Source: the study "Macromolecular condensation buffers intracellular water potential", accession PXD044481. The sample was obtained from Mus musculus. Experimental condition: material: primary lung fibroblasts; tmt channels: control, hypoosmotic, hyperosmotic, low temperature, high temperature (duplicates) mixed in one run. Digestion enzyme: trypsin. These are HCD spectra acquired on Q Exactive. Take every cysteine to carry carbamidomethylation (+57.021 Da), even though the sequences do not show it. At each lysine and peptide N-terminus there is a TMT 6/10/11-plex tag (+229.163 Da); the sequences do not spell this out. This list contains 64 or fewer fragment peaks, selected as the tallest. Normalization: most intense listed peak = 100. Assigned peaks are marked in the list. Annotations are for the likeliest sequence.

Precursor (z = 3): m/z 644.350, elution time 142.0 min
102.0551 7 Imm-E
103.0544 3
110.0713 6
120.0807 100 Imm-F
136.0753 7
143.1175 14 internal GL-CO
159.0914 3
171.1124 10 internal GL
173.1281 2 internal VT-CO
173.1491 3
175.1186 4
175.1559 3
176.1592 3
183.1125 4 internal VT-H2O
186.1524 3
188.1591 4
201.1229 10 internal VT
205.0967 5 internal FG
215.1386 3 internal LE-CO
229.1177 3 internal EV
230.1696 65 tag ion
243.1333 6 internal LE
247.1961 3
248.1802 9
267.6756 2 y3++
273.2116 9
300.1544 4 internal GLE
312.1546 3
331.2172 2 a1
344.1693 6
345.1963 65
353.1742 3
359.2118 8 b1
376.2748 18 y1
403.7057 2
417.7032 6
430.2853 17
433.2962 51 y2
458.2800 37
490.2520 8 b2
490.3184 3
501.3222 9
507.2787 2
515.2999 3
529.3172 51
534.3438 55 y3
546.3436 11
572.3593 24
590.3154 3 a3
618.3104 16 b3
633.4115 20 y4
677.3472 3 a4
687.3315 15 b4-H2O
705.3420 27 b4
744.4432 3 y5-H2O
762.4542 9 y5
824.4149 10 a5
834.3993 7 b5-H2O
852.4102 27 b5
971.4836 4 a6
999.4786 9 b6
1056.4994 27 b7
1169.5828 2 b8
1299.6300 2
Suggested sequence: EMQSFFGLEVTGK, 99%
Molecular formula: C82[13C]8H141N17[15N]2O25S | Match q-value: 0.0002 | Neutral mass: 1930.028 Da | Residues the ladder does not order: none